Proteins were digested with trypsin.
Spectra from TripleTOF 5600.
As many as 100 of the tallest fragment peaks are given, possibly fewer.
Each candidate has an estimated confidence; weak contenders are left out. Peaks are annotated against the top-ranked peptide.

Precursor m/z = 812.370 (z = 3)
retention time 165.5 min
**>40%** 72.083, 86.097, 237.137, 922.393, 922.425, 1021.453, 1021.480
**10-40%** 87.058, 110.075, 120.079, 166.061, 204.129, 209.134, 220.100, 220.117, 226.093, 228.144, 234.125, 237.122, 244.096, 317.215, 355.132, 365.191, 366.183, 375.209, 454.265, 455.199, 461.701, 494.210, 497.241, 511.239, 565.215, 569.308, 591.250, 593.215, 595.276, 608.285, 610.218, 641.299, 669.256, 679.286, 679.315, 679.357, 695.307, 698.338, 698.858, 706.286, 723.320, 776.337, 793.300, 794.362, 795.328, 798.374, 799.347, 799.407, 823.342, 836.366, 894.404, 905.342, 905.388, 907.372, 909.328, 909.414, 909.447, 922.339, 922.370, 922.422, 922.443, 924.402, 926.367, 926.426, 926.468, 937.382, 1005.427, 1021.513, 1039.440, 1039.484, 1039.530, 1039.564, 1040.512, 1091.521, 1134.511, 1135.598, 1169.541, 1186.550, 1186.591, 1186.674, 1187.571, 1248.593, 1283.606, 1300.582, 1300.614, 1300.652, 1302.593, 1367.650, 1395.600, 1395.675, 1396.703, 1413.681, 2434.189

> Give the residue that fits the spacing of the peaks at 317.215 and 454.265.
A residue mass of 137.059, that of histidine (H), matches the observed gap of 137.050.

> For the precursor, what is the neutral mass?
Mass (neutral) 2434.088 Da, computed as (m/z − 1.00728) × 3.

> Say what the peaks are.
b9 1021.480
b8 922.393
imm(L/I) 86.097
imm(V) 72.083
b2 237.137
b8^2 461.701
b6 679.315
y8-NH3 909.414
y11-H2O 1283.606
b10 1134.511
b5 608.285
b8-NH3 905.388
imm(F) 120.079
b9^2 511.239
y9-H2O 1021.513
y2 204.129
y5 569.308
y4 454.265
y7 798.374
y8 926.426
y9 1039.530
internal DHI 366.183
y3 317.215
y8-NH3^2 455.199
b7-NH3 776.337
b12 1396.703
internal EN 244.096
y10-NH3 1169.541
a8 894.404
a2 209.134
y10 1186.591
b5-NH3 591.250
y19-NH3^2 1091.521
imm(N) 87.058
b3 365.191
y12-H2O^2 698.858

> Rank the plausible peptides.
VHQENANEVIDFLQNDDHIGK (confidence 0.99)